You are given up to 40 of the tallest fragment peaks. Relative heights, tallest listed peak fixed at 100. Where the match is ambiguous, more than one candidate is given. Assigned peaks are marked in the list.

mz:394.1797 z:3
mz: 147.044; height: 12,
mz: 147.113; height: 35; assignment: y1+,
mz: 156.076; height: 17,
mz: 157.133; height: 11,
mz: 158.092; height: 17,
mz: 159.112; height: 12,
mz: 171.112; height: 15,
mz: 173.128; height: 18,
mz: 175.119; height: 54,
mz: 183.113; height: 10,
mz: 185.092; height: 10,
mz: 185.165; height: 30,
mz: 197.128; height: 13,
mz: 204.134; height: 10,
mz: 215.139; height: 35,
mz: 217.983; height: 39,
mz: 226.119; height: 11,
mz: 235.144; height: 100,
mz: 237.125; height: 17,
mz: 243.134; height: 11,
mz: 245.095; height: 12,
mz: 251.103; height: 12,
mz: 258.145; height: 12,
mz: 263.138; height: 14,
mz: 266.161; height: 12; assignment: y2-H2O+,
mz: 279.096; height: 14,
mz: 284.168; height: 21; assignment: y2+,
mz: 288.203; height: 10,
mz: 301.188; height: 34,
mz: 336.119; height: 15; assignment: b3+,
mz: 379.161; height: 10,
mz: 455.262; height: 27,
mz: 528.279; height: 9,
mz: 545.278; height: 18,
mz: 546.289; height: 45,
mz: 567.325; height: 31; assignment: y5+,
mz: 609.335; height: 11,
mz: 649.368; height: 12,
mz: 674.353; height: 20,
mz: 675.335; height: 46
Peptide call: YGDYDPSVHK
Est. probability: 90%
Modifications: none; Calculated monoisotopic mass: 1179.5197 Da; Precursor error: -2.0 ppm; Intensity explained: 13%; Precursor neutral mass: 1179.517 Da; Order not shown by the fragments: Y1-D3, Y4-D5, P6-V8

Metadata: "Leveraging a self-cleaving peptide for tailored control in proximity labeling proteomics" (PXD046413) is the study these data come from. The sample was sourced from Homo sapiens. Sample details: material: cells; extract: streptavidin pull-down of biotinylated proteins. Digested with trypsin. The mass spectrometer used for acquisition was Q Exactive HF. The software merged each recognised isotope cluster into one peak at charge 1.